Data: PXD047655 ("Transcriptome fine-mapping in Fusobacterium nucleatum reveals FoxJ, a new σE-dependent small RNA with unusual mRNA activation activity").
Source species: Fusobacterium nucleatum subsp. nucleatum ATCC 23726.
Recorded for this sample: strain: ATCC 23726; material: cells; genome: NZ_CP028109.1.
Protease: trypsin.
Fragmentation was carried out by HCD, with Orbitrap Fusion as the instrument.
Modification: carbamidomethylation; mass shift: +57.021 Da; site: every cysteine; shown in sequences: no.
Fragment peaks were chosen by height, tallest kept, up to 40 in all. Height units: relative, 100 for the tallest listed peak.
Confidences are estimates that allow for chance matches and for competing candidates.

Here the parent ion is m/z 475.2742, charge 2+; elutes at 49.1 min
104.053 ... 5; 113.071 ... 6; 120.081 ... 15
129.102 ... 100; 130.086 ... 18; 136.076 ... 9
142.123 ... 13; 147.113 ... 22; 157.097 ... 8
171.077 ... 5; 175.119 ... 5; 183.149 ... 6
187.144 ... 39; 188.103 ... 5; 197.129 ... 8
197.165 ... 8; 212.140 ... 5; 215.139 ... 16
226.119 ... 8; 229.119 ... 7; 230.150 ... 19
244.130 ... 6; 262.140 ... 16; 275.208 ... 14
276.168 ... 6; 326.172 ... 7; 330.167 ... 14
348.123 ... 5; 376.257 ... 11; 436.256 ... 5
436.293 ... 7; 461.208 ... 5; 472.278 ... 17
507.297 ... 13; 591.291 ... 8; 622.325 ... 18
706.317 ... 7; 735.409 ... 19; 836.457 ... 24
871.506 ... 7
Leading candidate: ITLDMTKK (prob. 0.99)
Cleavages seen: 7 of 7; Source protein: OmpA family protein (HMPREF0397_0908, D5RCH3); Species: Fusobacterium nucleatum; Measured neutral mass: 948.534 Da; Residues the ladder does not order: none
What each peak is:
- y1+, 147.11
- y2+, 275.21
- y3+, 376.26
- y4+, 507.30
- y5+, 622.33
- y6+, 735.41
- y7+, 836.46
- b2+, 215.14
- y1-H2O+, 129.10
- y1-NH3+, 130.09
- b2-H2O+, 197.13
- a2+, 187.14
- internal TLD, 330.17
- internal DMT, 348.12
- internal TLDM, 461.21
- imm M, 104.05